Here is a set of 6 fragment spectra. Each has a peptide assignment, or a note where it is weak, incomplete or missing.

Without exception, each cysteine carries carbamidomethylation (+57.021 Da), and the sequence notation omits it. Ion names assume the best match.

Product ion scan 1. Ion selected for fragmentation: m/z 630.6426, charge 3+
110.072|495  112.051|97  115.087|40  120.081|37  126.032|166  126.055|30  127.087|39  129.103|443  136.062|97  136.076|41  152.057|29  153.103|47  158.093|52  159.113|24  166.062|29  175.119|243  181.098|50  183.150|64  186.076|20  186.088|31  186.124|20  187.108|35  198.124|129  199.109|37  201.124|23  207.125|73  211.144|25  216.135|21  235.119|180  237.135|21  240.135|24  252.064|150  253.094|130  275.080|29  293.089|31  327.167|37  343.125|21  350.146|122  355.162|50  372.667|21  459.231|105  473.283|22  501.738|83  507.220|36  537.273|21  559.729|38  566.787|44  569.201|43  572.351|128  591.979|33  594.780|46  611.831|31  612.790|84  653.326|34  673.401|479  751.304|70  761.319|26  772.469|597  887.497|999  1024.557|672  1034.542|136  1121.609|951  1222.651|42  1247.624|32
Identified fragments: 175.12 is y1, 473.28 is y4, 572.35 is y5, 673.40 is y6, 772.47 is y7, 887.50 is y8, 1024.56 is y9, 1121.61 is y10, 1222.65 is y11, 611.83 is y11^2+, 216.14 is b2, 569.20 is b5, 559.73 is b10^2+, 158.09 is y1-17, 198.12 is b2-18, 199.11 is b2-17, 751.30 is b7-18, 186.09 is int(NA), 201.12 is int(VT), 207.13 is int(PH-28), 235.12 is int(PH), 253.09 is int(HD), 350.15 is int(PHD), 110.07 is immonium H
Matches:
1. KSS(ph)ADVTPHDVTVNAIR (good)
2. KS(ph)SADVTPHDVTVNAIR (speculative)

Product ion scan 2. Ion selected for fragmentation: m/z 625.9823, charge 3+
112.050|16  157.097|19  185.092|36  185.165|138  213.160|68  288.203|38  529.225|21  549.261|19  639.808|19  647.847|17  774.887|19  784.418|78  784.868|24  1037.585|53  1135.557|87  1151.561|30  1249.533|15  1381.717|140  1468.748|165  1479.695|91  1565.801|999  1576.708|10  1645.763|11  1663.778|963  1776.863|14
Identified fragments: 288.20 is y2, 1135.56 is y9, 1479.70 is y12, 1663.78 is y14, 1776.86 is y15, 213.16 is b2, 1037.59 is y9-98, 647.85 is y11-98^2+, 1381.72 is y12-98, 1468.75 is y13-98, 1565.80 is y14-98, 1645.76 is y14-18, 185.17 is a2, 157.10 is int(PS-28), 185.09 is int(PS), 529.23 is int(PSSQE)
Matches:
1. VLPSSQEPGELRQS(ph)LR (good)

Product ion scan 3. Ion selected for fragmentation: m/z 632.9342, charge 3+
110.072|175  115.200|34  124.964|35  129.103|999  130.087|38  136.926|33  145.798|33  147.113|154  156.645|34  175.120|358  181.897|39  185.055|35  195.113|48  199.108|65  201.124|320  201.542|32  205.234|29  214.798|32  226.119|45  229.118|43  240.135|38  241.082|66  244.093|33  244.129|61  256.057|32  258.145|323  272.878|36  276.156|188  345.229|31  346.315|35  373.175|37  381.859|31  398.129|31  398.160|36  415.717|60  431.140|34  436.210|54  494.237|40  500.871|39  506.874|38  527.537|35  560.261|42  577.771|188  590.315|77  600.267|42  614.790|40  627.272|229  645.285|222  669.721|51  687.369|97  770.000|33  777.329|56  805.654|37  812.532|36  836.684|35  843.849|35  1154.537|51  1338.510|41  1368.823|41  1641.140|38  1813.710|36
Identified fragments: 147.11 is y1, 276.16 is y2, 590.32 is y5, 687.37 is y6, 244.13 is b2, 645.29 is b6, 129.10 is y1-18, 130.09 is y1-17, 258.15 is y2-18, 373.18 is y3-18, 1154.54 is y11-98, 577.77 is y11-98^2+, 226.12 is b2-18
Matches:
1. KDNEGTPEGDS(ph)PAKDEK (good)

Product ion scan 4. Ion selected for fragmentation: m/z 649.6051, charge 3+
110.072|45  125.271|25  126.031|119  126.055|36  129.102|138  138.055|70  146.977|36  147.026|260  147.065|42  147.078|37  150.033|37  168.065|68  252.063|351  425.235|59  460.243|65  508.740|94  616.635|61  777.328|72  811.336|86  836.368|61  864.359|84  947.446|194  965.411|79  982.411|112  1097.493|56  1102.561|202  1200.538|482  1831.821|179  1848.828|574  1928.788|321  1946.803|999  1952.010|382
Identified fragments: 460.24 is y4, 777.33 is y7, 864.36 is y8, 965.41 is y9, 982.41 is b8, 129.10 is y1-18, 811.34 is y15-98^2+, 1946.80 is p, 110.07 is immonium H
Matches:
1. KVSEAS(ph)YHTSDSDSPEK (tentative)
2. KVS(ph)EASYHTSDSDSPEK (speculative)
3. KVSEASY(ph)HTSDSDSPEK (speculative)

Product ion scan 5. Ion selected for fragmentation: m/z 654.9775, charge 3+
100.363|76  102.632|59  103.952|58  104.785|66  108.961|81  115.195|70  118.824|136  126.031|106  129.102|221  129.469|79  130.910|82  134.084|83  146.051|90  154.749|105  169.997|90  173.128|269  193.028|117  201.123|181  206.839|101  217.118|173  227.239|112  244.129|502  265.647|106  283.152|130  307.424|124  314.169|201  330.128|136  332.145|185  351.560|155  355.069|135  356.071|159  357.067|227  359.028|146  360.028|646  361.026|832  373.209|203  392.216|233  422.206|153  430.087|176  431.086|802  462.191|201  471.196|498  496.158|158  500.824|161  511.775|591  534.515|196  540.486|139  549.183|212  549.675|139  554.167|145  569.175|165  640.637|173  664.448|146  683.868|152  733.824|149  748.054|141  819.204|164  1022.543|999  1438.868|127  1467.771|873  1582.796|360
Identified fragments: 1022.54 is y10, 511.78 is y10^2+, 683.87 is y13^2+, 1467.77 is y14, 1582.80 is y15, 496.16 is b4, 471.20 is b8^2+, 283.15 is b3-98, 422.21 is b8-98^2+, 462.19 is b8-18^2+
Matches:
1. RGS(ph)DTSTRPPPPFPGASR (good)

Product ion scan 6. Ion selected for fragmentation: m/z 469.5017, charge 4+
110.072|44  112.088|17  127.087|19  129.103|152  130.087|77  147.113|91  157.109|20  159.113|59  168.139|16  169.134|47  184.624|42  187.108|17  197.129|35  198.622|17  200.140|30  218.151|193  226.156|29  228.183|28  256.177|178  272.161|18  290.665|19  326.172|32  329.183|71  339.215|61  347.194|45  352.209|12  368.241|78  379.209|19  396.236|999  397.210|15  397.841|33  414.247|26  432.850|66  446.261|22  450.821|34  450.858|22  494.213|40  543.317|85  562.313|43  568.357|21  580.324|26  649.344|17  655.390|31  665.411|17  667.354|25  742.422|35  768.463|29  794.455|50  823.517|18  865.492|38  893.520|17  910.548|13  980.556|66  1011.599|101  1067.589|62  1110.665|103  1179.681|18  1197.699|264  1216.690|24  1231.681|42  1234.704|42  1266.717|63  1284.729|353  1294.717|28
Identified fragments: 147.11 is y1, 218.15 is y2, 347.19 is y3, 446.26 is y4, 543.32 is y5, 272.16 is y5^2+, 768.46 is y7, 1011.60 is y9, 1110.67 is y10, 1197.70 is y11, 1284.73 is y12, 256.18 is b2, 494.21 is b4, 129.10 is y1-18, 130.09 is y1-17, 200.14 is y2-18, 329.18 is y3-18, 1179.68 is y11-18, 1266.72 is y12-18, 339.22 is b3-98, 396.24 is b4-98, 198.62 is b4-98^2+, 580.32 is b6-98, 290.67 is b6-98^2+, 667.35 is b7-98, 1234.70 is b12-98, 228.18 is a2, 159.11 is int(SV-28), 169.13 is int(PV-28), 187.11 is int(SV), 197.13 is int(PV), 226.16 is int(PK), 326.17 is int(PVE), 397.21 is int(PVEA), 112.09 is immonium R-17
Matches:
1. RVT(ph)GPSSVSRPKPVEAK (good)
2. RVTGPS(ph)SVSRPKPVEAK (speculative)

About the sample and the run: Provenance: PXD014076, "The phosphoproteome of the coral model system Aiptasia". The sample material stems from Exaiptasia diaphana. Phosphoproteomics of the sea anemone Aiptasia comparing aposymbiotic (symbiont-free) and symbiotic anemones. Urea lysis, FASP trypsin/Lys-C digestion, high pH reversed-phase fractionation, TiO2 phosphopeptide enrichment, nanoLC on C18 with Q Exactive HF (DDA) or Orbitrap Fusion Lumos (DIA). Digestion of the proteins employed trypsin. Charge deconvolution was applied to those fragments whose charge was readable.